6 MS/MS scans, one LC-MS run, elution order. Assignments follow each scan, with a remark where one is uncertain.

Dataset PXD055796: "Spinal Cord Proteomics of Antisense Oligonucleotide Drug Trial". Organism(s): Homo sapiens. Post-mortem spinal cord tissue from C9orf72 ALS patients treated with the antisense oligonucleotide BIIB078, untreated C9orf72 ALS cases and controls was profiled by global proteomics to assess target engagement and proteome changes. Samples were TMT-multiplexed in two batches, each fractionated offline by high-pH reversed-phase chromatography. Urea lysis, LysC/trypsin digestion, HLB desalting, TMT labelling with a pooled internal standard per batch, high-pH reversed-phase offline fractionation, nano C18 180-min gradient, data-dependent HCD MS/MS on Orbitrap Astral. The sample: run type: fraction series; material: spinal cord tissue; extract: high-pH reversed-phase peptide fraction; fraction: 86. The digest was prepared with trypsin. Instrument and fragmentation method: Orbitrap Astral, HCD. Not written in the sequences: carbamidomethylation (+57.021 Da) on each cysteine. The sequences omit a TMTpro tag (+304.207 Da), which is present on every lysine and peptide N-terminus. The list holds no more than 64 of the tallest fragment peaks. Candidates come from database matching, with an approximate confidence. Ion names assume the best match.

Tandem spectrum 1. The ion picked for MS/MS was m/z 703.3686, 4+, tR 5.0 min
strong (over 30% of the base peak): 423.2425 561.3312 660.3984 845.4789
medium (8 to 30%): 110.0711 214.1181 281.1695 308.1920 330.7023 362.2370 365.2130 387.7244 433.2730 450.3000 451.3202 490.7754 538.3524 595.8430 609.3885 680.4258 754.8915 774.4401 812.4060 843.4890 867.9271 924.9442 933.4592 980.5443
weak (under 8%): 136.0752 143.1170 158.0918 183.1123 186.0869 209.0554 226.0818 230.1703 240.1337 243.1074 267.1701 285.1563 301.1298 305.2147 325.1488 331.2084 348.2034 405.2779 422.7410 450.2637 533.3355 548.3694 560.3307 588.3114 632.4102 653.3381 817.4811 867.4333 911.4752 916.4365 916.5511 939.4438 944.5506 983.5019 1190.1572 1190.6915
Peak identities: y(1) +K = 451.32, y(2) +S = 538.35, y(3) +A = 609.39, y(4) +A = 680.43, y(5) +Y = 843.49, y(6) +H = 980.54, y(6) 2+ = 490.78, y(7) 3+ +L = 365.21, y(8) +P = 1190.69, y(8) 2+ = 595.84, y(11) 2+ +GCT = 754.89, y(12) 2+ +N[+0.9840] = 812.41, y(14) 2+ +NQ = 933.46, b(1) +G = 362.24, b(2) +A = 433.27, b(3) +Q = 561.33, b(4) +V = 660.40, b(5) +N = 774.44, b(6) +A = 845.48, b(7) +V = 944.55, y(13)-H2O 2+ = 867.43, y(13)-NH3 2+ = 867.93, y(14)-NH3 2+ = 924.94, a(2) = 405.28, a(3) = 533.34, a(6) = 817.48, a(7) = 916.55, internal NA-CO = 158.09, internal NA = 186.09, internal VN = 214.12, internal NQ = 243.11, internal VNA = 285.16, internal HY = 301.13, internal PLH = 348.20, internal PLHYAA = 653.34, immonium H = 110.07, immonium Y = 136.08, intact tag = 305.21
Top candidate: GAQVNAVNQN[+0.9840]GCTPLHYAASK as its M+1 isotope [0.85]

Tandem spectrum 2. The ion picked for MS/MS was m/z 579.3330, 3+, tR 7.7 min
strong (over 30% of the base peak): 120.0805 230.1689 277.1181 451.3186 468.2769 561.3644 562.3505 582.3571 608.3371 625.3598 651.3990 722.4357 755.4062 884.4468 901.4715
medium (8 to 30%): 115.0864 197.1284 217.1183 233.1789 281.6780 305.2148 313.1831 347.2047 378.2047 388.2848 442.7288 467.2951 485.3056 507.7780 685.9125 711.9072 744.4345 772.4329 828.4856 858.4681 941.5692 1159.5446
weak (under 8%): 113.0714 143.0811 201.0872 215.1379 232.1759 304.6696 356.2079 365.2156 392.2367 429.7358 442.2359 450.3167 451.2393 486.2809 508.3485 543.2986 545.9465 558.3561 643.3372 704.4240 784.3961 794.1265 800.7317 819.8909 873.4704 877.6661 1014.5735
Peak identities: y(1) +K = 451.32, y(3) +AE = 651.40, y(4) +A = 722.44, b(1) +Y = 468.28, b(2) +R[+0.9840] = 625.36, b(2) 2+ = 313.18, b(3) +F = 772.43, b(4) +E = 901.47, b(4) 2+ = 451.24, b(5) 2+ +I = 507.78, b(6) 2+ +A = 543.30, b(8) 2+ +AE = 643.34, y(2)-H2O = 562.35, y(2)-H2O 2+ = 281.68, y(4)-H2O = 704.42, b(2)-NH3 = 608.34, b(2)-NH3 2+ = 304.67, b(3)-NH3 = 755.41, b(3)-NH3 2+ = 378.20, b(4)-NH3 = 884.45, b(4)-H2O 2+ = 442.24, b(4)-NH3 2+ = 442.73, a(3) = 744.43, a(4) = 873.47, internal AA-CO = 115.09, internal AA = 143.08, internal AE = 201.09, internal FE = 277.12, immonium F = 120.08, intact tag = 305.21
Top candidate: YR[+0.9840]FEIAAEK [0.90]

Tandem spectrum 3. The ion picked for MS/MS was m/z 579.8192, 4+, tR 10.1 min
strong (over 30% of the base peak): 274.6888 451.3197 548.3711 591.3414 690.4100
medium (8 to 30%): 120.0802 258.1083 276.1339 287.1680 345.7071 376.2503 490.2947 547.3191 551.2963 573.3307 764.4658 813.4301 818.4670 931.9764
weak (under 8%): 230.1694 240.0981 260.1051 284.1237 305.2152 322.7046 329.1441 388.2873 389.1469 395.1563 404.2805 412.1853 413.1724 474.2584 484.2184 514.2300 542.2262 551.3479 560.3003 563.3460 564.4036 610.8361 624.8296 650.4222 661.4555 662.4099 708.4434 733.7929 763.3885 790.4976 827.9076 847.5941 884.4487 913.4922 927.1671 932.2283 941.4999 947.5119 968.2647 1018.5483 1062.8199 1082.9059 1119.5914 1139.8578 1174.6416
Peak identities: y(1) +K = 451.32, y(2) +P = 548.37, y(2) 2+ = 274.69, y(3) +L = 661.46, y(4) +E = 790.50, y(11) 2+ = 813.43, y(13) 2+ +TV = 913.49, b(1) +A = 376.25, b(2) +N = 490.29, b(3) +T = 591.34, b(4) +V = 690.41, b(5) +Q = 818.47, b(6) +E = 947.51, b(7) +A = 1018.55, b(8) +T = 1119.59, b(3)-H2O = 573.33, a(3) = 563.35, a(4) = 662.41, internal QE-H2O = 240.10, internal QE = 258.11, internal QM = 260.11, internal FQ = 276.13, internal QEA = 329.14, internal QME = 389.15, immonium F = 120.08, intact tag = 305.22
Top candidate: ANTVQEATFQMELPK as its M+1 isotope [0.99]

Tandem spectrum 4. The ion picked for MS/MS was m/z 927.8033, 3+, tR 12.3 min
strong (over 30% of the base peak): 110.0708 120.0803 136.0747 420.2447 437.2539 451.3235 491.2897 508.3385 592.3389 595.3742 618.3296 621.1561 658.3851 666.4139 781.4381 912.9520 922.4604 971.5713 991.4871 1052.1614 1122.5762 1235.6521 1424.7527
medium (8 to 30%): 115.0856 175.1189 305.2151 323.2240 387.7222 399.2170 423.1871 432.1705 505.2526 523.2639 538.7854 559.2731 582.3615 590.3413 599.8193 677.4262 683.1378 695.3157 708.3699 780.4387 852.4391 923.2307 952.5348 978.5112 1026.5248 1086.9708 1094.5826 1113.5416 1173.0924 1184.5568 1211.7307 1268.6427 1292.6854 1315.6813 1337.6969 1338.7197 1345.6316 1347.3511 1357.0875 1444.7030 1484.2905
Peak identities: y(1) +K = 451.32, y(2) +G = 508.34, y(3) +S = 595.37, y(4) +A = 666.41, y(5) +D = 781.44, b(1) +W = 491.29, b(2) +T = 592.34, b(5) +SQD = 922.46, b(7) +SL = 1122.58, b(8) +L = 1235.65, b(9) +G = 1292.69, y(16)-H2O 2+ = 978.51, b(6)-H2O = 991.49, a(7) = 1094.58, internal TSQD = 432.17, immonium F = 120.08, intact tag = 305.22
Top candidate: WTSQDSLLGMEFSGRDASGK as its M+1 isotope [0.90]

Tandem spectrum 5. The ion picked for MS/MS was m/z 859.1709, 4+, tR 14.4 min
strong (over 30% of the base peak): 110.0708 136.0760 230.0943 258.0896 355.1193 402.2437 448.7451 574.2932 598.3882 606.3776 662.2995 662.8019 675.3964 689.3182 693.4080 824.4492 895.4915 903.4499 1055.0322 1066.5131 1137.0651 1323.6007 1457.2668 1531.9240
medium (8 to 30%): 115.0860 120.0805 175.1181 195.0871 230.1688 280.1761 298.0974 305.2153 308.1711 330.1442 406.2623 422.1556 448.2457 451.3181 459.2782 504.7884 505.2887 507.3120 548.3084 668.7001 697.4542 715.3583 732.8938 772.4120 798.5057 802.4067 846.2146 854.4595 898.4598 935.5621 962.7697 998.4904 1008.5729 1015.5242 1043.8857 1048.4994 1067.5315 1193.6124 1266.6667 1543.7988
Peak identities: y(1) +R = 175.12, y(3) +NI = 402.24, y(5) +GD = 574.29, y(6) +D = 689.32, y(7) +L = 802.41, y(8) +T = 903.45, y(9) +Y = 1066.51, y(11) +PC = 1323.60, y(11) 2+ = 662.30, b(1) +T = 406.26, b(2) +T = 507.31, b(3) +V = 606.38, b(4) +S = 693.41, b(5) +M = 824.45, b(6) +A = 895.49, b(7) +L = 1008.57, b(9) +EE = 1266.67, b(15) 2+ = 998.49, b(16) 2+ +I = 1055.03, y(9)-H2O = 1048.50, b(4)-H2O = 675.40, internal HG = 195.09, internal PC-CO = 230.09, internal PC = 258.09, internal CH = 298.10, internal HGI = 308.17, internal CHG = 355.12, internal EEY = 422.16, immonium H = 110.07, immonium Y = 136.08, intact tag = 305.22, y(11) 2+ isotope = 662.80
Top candidate: TTVSMALEEYLVCHGIPCYTLDGDNIR as its M+2 isotope [0.99]

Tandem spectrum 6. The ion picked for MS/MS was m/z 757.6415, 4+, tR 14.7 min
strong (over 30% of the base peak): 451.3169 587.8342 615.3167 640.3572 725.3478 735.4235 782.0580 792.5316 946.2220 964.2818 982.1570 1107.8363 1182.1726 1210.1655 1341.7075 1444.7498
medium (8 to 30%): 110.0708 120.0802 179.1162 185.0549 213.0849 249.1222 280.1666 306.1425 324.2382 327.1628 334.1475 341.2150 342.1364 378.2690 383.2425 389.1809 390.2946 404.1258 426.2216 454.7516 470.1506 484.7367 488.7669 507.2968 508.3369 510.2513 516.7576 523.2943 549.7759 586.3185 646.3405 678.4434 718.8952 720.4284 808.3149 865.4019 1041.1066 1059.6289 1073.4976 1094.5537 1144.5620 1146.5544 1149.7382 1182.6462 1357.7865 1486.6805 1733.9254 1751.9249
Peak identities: y(1) +K = 451.32, y(3) +QV = 678.44, y(7) = 1182.65, y(8) 2+ +P = 640.36, y(13)-NH3 = 1733.93, b(8)-H2O = 1144.56, immonium F = 120.08
Top candidate: SNM[+15.9949]GFGFTIIGGDEPDEFLQVK as its M+2 isotope [0.30] / SNMGFGFTIIGGDEP[+15.9949]DEFLQVK as its M+2 isotope [0.05]
Same sequence; the site is what is uncertain.